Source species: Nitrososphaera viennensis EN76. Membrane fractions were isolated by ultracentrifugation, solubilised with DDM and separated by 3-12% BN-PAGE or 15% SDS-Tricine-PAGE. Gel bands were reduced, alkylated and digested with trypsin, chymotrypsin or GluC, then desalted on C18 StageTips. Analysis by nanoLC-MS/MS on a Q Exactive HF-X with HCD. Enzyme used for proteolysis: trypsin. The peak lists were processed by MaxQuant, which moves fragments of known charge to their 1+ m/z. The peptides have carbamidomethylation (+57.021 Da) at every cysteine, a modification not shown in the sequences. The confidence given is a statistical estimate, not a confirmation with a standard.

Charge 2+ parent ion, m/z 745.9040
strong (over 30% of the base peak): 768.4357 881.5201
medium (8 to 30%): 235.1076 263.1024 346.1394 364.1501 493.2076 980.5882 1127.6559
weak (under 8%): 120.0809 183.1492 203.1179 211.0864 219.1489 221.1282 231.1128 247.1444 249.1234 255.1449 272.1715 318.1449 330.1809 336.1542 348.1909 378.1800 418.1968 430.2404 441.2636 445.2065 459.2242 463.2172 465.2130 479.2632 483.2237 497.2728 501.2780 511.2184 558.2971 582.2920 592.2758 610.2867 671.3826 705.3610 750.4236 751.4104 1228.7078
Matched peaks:
272.17 → y2 +PR
430.24 → y4 +SA
501.28 → y5 +A
558.30 → y6 +G
671.38 → y7 +I
768.44 → y8 +P
881.52 → y9 +L
441.26 → y9(2+)
980.59 → y10 +V
1127.66 → y11 +F
1228.71 → y12 +T
263.10 → b2 +DF
364.15 → b3 +T
511.22 → b4 +F
610.29 → b5 +V
255.14 → y2-NH3
750.42 → y8-H2O
751.41 → y8-NH3
346.14 → b3-H2O
493.21 → b4-H2O
592.28 → b5-H2O
705.36 → b6-H2O
235.11 → a2
336.15 → a3
483.22 → a4
582.29 → a5
219.15 → FV-CO internal
221.13 → FT-CO internal
231.11 → FT-H2O internal
247.14 → FV internal
249.12 → FT internal
330.18 → TFV-H2O internal
348.19 → TFV internal
497.27 → PIGASA internal
120.08 → immonium F
Possible sequences:
1. DFTFVLPIGASAPR 99%
PTMs: none | Precursor error: +0.4 ppm | Protein match: Uncharacterized protein (NVIE_016740, A0A060HS03) | Neutral mass: 1489.793 Da